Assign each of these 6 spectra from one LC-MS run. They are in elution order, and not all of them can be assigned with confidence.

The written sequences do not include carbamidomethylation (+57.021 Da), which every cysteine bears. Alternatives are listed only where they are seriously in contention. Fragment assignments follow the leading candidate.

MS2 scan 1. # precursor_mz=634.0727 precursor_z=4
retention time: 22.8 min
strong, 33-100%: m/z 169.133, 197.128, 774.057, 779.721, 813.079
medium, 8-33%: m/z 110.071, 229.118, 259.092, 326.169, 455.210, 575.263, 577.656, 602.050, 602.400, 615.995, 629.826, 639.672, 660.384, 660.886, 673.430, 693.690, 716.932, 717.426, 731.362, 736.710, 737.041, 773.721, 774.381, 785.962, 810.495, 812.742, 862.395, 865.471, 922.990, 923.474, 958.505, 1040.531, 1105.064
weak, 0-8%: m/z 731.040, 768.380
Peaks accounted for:
| m/z | ion |
|---|---|
| 602.400 | y5 |
| 673.430 | y6 |
| 810.495 | y7 |
| 660.384 | y12²⁺ |
| 716.932 | y13²⁺ |
| 865.471 | y15²⁺ |
| 922.990 | y16²⁺ |
| 958.505 | y17²⁺ |
| 693.690 | y18³⁺ |
| 736.710 | y19³⁺ |
| 779.721 | y20³⁺ |
| 812.742 | y21³⁺ |
| 197.128 | b2 |
| 326.169 | b3 |
| 455.210 | b4 |
| 862.395 | b15²⁺ |
| 575.263 | b15³⁺ |
| 169.133 | a2 |
| 629.826 | parent-NH3⁴⁺ |
| 229.118 | internal VE |
| 259.092 | internal EE |
| 110.071 | imm(H) |
| 737.041 | y19³⁺ M+1 |
| 813.079 | y21³⁺ M+1 |
Peptide: PVEEYAN(+0.98)CHLARAPNHAVVTRK - highly likely, 90%; else PVEEYANCHLARAPN(+0.98)HAVVTRK - less likely, 5%
The peaks do not settle the modification site.
Source protein: Serotransferrin (TF, P02787)

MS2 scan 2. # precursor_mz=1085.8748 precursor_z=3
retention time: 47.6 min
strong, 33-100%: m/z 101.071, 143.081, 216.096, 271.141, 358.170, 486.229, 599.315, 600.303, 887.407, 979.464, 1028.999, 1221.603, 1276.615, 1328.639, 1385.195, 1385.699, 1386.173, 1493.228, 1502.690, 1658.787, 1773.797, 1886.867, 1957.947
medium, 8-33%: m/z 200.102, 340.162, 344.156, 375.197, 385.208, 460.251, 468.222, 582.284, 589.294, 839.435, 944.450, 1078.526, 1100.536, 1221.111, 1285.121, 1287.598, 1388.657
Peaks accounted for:
| m/z | ion |
|---|---|
| 460.251 | y4 |
| 589.294 | y5 |
| 839.435 | y7 |
| 1287.598 | y11 |
| 1388.657 | y12 |
| 1502.690 | y13 |
| 1658.787 | y15 |
| 1773.797 | y16 |
| 887.407 | y16²⁺ |
| 1886.867 | y17 |
| 1957.947 | y18 |
| 979.464 | y18²⁺ |
| 1028.999 | y19²⁺ |
| 1078.526 | y20²⁺ |
| 1221.111 | y23²⁺ |
| 1285.121 | y24²⁺ |
| 1328.639 | y25²⁺ |
| 1385.195 | y26²⁺ |
| 143.081 | b2 |
| 271.141 | b3 |
| 358.170 | b4 |
| 486.229 | b5 |
| 599.315 | b6 |
| 1276.615 | y24-NH3²⁺ |
| 340.162 | b4-H2O |
| 468.222 | b5-H2O |
| 582.284 | b6-NH3 |
| 200.102 | internal AQ |
| 216.096 | internal QS |
| 344.156 | internal QSQ |
| 385.208 | internal GDLV |
| 101.071 | imm(Q) |
| 1221.603 | y23²⁺ M+1 |
| 1385.699 | y26²⁺ M+1 |
Peptide: AAQSQLSQGDLVVAIDGVNTDTMTHLEAQNK as its M+1 isotope - highly likely, 90%
Source protein: LIM domain-binding protein 3 (LDB3, O75112)

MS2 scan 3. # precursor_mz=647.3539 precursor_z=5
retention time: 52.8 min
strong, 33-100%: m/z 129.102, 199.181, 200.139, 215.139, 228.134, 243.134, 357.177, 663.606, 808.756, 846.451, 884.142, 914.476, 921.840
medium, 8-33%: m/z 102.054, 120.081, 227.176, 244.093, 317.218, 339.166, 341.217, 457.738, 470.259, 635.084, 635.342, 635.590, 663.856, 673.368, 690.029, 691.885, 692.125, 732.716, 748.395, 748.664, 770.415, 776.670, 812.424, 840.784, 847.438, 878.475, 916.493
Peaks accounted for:
| m/z | ion |
|---|---|
| 317.218 | y3 |
| 914.476 | y8 |
| 457.738 | y8²⁺ |
| 673.368 | y12²⁺ |
| 690.029 | y18³⁺ |
| 732.716 | y19³⁺ |
| 770.415 | y20³⁺ |
| 808.756 | y21³⁺ |
| 846.451 | y22³⁺ |
| 884.142 | y23³⁺ |
| 921.840 | y24³⁺ |
| 243.134 | b2 |
| 357.177 | b3 |
| 470.259 | b4 |
| 129.102 | y1-H2O |
| 339.166 | b3-H2O |
| 215.139 | a2 |
| 199.181 | internal LL-CO |
| 200.139 | internal NL-CO |
| 227.176 | internal LL |
| 228.134 | internal NL |
| 244.093 | internal EN |
| 341.217 | internal NLL |
| 102.054 | imm(E) |
| 120.081 | imm(F) |
Peptide: LENLLLLDLQHNRLSDGVFKPDTFHGLK - highly likely, 90%
Source protein: Prolargin (PRELP, P51888)

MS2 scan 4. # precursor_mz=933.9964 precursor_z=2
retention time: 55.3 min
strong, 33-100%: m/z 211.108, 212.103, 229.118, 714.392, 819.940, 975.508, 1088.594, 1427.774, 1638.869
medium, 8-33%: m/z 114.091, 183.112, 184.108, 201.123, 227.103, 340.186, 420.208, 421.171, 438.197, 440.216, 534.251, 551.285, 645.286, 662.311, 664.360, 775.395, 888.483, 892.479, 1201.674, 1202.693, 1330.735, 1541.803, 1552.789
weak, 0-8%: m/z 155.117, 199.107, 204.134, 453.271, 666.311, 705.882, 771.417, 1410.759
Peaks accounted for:
| m/z | ion |
|---|---|
| 204.134 | y2 |
| 420.208 | y4 |
| 534.251 | y5 |
| 662.311 | y6 |
| 775.395 | y7 |
| 888.483 | y8 |
| 975.508 | y9 |
| 1088.594 | y10 |
| 1201.674 | y11 |
| 1330.735 | y12 |
| 1427.774 | y13 |
| 714.392 | y13²⁺ |
| 1541.803 | y14 |
| 771.417 | y14²⁺ |
| 1638.869 | y15 |
| 819.940 | y15²⁺ |
| 229.118 | b2 |
| 440.216 | b4 |
| 666.311 | b6 |
| 892.479 | b8 |
| 645.286 | y6-NH3 |
| 1410.759 | y13-NH3 |
| 705.882 | y13-NH3²⁺ |
| 211.108 | b2-H2O |
| 114.091 | a1 |
| 201.123 | a2 |
| 184.108 | internal PN-CO |
| 199.107 | internal PE-CO |
| 212.103 | internal PN |
| 227.103 | internal PE |
| 340.186 | internal PEL |
| 438.197 | internal PNPE |
| 453.271 | internal PELL |
| 551.285 | internal PNPEL |
Peptide: (+42.01)-VSPNPELLSLLQNSEGK - almost certain, 99%
Source protein: Synaptopodin-2 (SYNPO2, Q9UMS6)

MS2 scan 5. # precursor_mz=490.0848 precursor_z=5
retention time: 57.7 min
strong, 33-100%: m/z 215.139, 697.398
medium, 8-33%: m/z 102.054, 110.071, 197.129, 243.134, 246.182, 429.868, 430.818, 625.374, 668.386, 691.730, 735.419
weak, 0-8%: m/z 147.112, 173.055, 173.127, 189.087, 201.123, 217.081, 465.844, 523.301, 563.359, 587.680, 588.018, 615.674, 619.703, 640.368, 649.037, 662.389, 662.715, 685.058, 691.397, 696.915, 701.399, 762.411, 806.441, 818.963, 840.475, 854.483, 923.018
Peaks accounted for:
| m/z | ion |
|---|---|
| 147.112 | y1 |
| 246.182 | y2 |
| 587.680 | y15³⁺ |
| 625.374 | y16³⁺ |
| 668.386 | y17³⁺ |
| 697.398 | y18³⁺ |
| 243.134 | b2 |
| 735.419 | y7-H2O |
| 215.139 | a2 |
| 173.127 | internal IS-CO |
| 189.087 | internal SE-CO |
| 201.123 | internal IS |
| 217.081 | internal SE |
| 102.054 | imm(E) |
| 110.071 | imm(H) |
| 588.018 | y15³⁺ M+1 |
Peptide: IEISELNRVIQRLQGEIAHVK as its M+1 isotope - highly likely, 85%; else something unlisted - less likely, 15%
Source protein: Keratin, type II cytoskeletal 2 epidermal (KRT2, P35908)

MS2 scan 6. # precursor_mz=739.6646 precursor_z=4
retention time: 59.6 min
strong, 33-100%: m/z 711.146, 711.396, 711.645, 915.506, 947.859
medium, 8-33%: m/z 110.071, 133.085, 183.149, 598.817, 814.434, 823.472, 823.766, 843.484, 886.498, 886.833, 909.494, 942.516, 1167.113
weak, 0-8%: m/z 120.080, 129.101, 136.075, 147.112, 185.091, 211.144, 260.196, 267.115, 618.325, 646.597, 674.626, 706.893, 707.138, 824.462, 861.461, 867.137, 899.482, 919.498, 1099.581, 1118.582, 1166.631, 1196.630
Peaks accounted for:
| m/z | ion |
|---|---|
| 147.112 | y1 |
| 260.196 | y2 |
| 823.472 | y14²⁺ |
| 909.494 | y16²⁺ |
| 843.484 | y22³⁺ |
| 886.498 | y23³⁺ |
| 915.506 | y24³⁺ |
| 947.859 | y25³⁺ |
| 711.146 | y25⁴⁺ |
| 211.144 | b2 |
| 861.461 | b23³⁺ |
| 129.101 | y1-H2O |
| 183.149 | a2 |
| 110.071 | imm(H) |
| 711.396 | y25⁴⁺ M+1 |
| 711.645 | y25⁴⁺ M+2 |
| 886.833 | y23³⁺ M+1 |
Peptide: IPSETLNRILGDPEALRDLLNNHILK as its M+1 isotope - more likely than not, 65%; else IPSETLN(+0.98)RILGDPEALRDLLNNHILK - less likely, 25%
Source protein: Transforming growth factor-beta-induced protein ig-h3 (TGFBI, Q15582)

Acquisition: This one is from Homo sapiens. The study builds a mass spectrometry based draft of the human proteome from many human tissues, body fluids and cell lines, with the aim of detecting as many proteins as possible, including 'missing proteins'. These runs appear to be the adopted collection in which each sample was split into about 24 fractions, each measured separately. The sample was digested using trypsin. Acquired with HCD fragmentation.